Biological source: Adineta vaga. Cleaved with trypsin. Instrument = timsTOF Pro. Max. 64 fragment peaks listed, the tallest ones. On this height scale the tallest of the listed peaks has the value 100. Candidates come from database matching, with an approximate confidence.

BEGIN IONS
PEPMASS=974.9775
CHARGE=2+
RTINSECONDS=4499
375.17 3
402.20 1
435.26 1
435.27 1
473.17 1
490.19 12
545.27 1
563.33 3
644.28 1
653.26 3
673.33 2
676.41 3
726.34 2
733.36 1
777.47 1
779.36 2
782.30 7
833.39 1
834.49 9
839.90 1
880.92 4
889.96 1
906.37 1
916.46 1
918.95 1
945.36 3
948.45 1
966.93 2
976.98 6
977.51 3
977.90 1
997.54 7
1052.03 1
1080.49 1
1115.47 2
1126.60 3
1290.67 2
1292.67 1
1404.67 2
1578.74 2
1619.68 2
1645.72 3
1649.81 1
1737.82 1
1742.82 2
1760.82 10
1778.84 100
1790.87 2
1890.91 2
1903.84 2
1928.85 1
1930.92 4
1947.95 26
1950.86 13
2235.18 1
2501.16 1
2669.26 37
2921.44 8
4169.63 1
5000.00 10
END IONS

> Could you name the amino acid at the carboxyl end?
Arginine, symbol R.

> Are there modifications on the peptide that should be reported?
No modifications to list.

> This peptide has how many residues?
The peptide is 16 residues long.

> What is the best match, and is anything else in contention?
1. GIPNYDYEYGTLQFIR	99%

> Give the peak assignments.
435.27 y3
563.33 y4
676.41 y5
777.47 y6
834.49 y7
997.54 y8
1126.60 y9
1404.67 y11
1778.84 y14
545.27 b5
1115.47 b9
1760.82 y14-H2O
880.92 y14-H2O²⁺
375.17 PNY internal
490.19 PNYD internal
653.26 PNYDY internal
782.30 PNYDYE internal

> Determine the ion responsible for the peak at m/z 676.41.
Ion y5 is the peak at m/z 676.41: the last 5 residues (LQFIR), charge 1+.

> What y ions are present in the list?
y3, y4, y5, y6, y7, y8, y9, y11 and y14.

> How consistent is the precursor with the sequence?
The expected m/z is 974.9756, making the error +1.9 ppm.